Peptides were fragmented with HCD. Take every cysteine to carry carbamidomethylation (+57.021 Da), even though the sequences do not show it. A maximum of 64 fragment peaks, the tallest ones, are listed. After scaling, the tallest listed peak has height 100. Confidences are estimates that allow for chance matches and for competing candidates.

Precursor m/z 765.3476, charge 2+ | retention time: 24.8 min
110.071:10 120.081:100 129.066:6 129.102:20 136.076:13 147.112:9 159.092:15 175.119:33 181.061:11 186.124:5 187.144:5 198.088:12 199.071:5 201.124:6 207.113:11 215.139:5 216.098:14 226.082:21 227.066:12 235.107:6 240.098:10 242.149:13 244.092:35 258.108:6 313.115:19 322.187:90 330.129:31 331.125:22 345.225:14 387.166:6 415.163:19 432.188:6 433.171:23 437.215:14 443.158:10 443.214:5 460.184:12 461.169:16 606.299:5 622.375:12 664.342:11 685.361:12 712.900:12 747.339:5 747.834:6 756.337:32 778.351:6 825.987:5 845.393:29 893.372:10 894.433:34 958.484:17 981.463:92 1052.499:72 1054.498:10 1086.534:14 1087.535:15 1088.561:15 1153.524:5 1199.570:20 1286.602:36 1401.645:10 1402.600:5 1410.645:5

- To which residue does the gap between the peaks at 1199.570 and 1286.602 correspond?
  The interval measures 87.032 and matches serine (S), residue mass 87.032.

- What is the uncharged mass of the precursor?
  From (m/z − 1.00728) × 2 we get 1528.681 Da.

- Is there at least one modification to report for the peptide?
  Negative.

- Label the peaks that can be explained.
  120.08 is immonium F, 175.12 is y1, 207.11 is internal-SF-CO, 216.10 is a2, 226.08 is b2-H2O, 227.07 is b2-NH3, 235.11 is internal-SF, 244.09 is b2, 313.12 is b3-H2O, 322.19 is y2, 331.13 is b3, 437.22 is y3, 460.18 is b4-H2O, 461.17 is b4-NH3, 664.34 is y5, 756.34 is precursor-H2O++, 894.43 is y7, 981.46 is y8, 1052.50 is y9, 1199.57 is y10, 1286.60 is y11

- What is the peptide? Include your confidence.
  1) QDSFASETNLDFR [confident, 99%]